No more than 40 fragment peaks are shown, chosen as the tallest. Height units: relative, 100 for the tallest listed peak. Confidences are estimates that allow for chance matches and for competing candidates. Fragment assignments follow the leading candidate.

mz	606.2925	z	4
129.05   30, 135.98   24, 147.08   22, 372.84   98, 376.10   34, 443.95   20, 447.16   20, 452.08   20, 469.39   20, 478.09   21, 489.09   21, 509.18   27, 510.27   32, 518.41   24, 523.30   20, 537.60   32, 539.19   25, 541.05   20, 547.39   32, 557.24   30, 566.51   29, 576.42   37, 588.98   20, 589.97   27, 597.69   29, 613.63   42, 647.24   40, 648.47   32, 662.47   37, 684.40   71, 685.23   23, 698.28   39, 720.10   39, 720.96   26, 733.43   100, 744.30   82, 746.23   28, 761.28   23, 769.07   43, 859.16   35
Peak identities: 147.08 = y1 +K | 376.10 = y4 +TAG | 447.16 = y5 +A | 576.42 = y6 +E | 647.24 = y7 +A | 744.30 = y8 +P | 372.84 = y8^2+ | 746.23 = b6 | 859.16 = b7 +L | 547.39 = b9^2+ +PH | 597.69 = b10^2+ +T | 662.47 = b11^2+ +E | 698.28 = b12^2+ +A | 733.43 = b13^2+ +A | 769.07 = b14^2+ +A | 478.09 = b4-H3PO4 | 761.28 = b7-H3PO4 | 684.40 = b13-H3PO4^2+ | 720.10 = b14-H3PO4^2+ | 129.05 = a1 or y1-H2O | 443.95 = y10^2+ or b3-NH3
Putative peptide: RHS(ph)DVALPHTEAAAAAPAEATAGK (99%)
Mass error: -1.2 ppm
Backbone bonds with an ion: 14 of 23
Protein's organism: Rattus norvegicus
Precursor neutral mass: 2421.141 Da
Residues the ladder does not order: R1-A6, P8-H9, T21-G23

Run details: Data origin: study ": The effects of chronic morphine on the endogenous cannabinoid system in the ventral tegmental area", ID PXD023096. Organism(s): Rattus norvegicus. Recorded for this sample: strain: Sprague Dawley; material: ventral tegmental area tissue; extract: RIPA lysate, SDS-PAGE in-gel trypsin digest. Which instrument? Orbitrap Fusion Lumos. Fragment masses are of low resolution, good to about 0.5 m/z.